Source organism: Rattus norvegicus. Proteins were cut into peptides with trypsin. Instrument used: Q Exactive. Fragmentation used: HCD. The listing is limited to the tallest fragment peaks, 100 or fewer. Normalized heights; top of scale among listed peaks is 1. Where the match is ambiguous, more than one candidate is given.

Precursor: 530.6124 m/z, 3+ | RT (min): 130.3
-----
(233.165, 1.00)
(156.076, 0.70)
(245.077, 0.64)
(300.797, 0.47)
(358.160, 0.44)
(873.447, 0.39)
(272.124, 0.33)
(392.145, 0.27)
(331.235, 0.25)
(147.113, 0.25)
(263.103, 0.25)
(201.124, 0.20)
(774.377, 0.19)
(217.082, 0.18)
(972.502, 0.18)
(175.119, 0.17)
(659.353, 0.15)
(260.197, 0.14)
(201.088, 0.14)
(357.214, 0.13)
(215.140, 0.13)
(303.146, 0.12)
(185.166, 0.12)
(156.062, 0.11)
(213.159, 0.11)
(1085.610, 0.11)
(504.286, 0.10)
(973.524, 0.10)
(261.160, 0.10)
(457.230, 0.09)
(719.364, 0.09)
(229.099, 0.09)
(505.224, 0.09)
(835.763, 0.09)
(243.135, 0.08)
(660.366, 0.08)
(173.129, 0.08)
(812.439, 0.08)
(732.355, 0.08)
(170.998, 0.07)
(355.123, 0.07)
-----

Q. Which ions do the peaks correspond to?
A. 156.076 -> y1 | 303.146 -> y2 | 659.353 -> y5 | 774.377 -> y6 | 873.447 -> y7 | 972.502 -> y8 | 1085.610 -> y9 | 261.160 -> b2 | 505.224 -> b4 | 233.165 -> a2 | 357.214 -> internal KDL | 358.160 -> internal DEL | 392.145 -> internal FDE | 457.230 -> internal DELV | 504.286 -> internal KDLF

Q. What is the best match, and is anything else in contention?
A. LFDELVVDKDLFH (0.99)

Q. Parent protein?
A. Alpha-1-inhibitor 3 (A1i3, P14046), residues 73 to 85 (not unique: other genes encoding it, 3).

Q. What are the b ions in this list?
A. b2 and b4.

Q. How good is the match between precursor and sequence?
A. Error in ppm: +1.0 (calculated m/z 530.6118).